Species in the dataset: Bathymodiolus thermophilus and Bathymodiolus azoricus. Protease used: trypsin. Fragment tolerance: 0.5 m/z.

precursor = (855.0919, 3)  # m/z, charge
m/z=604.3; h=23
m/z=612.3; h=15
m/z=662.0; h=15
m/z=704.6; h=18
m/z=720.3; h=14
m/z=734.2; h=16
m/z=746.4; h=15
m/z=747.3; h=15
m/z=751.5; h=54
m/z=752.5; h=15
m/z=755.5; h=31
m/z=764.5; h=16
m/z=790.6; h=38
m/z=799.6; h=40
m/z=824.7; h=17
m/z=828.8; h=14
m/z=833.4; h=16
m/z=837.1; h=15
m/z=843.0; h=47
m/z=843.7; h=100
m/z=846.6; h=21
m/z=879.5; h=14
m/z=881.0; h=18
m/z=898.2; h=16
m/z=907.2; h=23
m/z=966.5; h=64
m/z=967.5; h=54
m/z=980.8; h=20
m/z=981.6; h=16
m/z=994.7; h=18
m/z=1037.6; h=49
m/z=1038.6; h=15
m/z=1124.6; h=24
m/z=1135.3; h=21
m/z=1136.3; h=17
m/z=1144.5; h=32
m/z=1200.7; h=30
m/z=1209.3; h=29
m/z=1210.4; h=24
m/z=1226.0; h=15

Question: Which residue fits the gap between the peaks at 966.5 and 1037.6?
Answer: Gap 71.1: alanine (A), residue mass 71.0.

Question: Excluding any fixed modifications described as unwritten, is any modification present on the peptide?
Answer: No.

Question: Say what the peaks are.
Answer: 604.3 (y5) | 751.5 (y6 +F) | 879.5 (y7 +Q) | 966.5 (y8 +S) | 1037.6 (y9 +A) | 1124.6 (y10 +S) | 704.6 (b6) | 612.3 (b10^2) | 720.3 (b12^2 +DT) | 799.6 (b14^2 +SA) | 843.0 (b15^2 +S) | 907.2 (b16^2 +Q) | 980.8 (b17^2 +F) | 1144.5 (b20^2 +NTI) | 1209.3 (b21^2 +E) | 790.6 (b14-H2O^2) | 898.2 (b16-H2O^2) | 752.5 (y6+i) | 1038.6 (y9+i)

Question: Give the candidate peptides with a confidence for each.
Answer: VQHLLIDEFQDTSASQFNTIEK (0.99)